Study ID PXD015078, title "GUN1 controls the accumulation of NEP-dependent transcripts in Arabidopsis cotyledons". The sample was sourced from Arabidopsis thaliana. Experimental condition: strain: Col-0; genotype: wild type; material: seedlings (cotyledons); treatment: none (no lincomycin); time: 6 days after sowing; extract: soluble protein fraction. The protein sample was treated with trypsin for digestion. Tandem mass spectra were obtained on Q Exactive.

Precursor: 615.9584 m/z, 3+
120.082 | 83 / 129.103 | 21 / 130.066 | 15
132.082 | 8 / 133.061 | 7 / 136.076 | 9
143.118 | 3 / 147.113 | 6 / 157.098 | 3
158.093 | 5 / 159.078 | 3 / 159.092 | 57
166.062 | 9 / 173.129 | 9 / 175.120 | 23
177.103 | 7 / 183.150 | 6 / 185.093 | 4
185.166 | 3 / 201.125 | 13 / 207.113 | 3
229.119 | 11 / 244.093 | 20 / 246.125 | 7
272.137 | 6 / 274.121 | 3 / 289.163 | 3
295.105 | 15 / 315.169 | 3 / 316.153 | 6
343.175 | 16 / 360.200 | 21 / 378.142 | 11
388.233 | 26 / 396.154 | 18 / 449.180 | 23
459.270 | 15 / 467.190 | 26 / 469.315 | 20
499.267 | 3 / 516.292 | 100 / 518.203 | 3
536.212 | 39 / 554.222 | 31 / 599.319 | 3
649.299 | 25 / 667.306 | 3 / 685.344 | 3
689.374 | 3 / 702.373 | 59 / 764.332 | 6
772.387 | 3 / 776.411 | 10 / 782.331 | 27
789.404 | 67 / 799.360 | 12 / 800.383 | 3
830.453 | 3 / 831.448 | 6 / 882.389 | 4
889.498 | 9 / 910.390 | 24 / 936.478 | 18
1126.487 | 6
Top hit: [+27.9949]-HETASIDQFSWGVANR, probability 0.90
Mods: formylation on the N-terminus
Chemical formula: C80H116N24O27
Theoretical neutral mass: 1844.8442 Da
Error: +5.0 ppm
Intensity explained: 83%
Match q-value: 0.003
Precursor neutral mass: 1844.853 Da
Order not shown by the fragments: none
Identified fragments:
175.120,y(1)
289.163,y(2)
360.200,y(3)
459.270,y(4)
516.292,y(5)
702.373,y(6)
789.404,y(7)
936.478,y(8)
166.062,b(1)
295.105,b(2)
396.154,b(3)
467.190,b(4)
554.222,b(5)
667.306,b(6)
782.331,b(7)
910.390,b(8)
158.093,y(1)-NH3
272.137,y(2)-NH3
343.175,y(3)-NH3
499.267,y(5)-NH3
685.344,y(6)-NH3
378.142,b(3)-H2O
449.180,b(4)-H2O
536.212,b(5)-H2O
649.299,b(6)-H2O
764.332,b(7)-H2O
1126.487,b(10)-H2O
129.103,internal GV-CO
157.098,internal GV
159.078,internal AS
173.129,internal SI-CO
201.125,internal SI
229.119,internal ID
244.093,internal DQ
246.125,internal SW-CO
274.121,internal SW
316.153,internal SID
120.082,immonium F
159.092,immonium W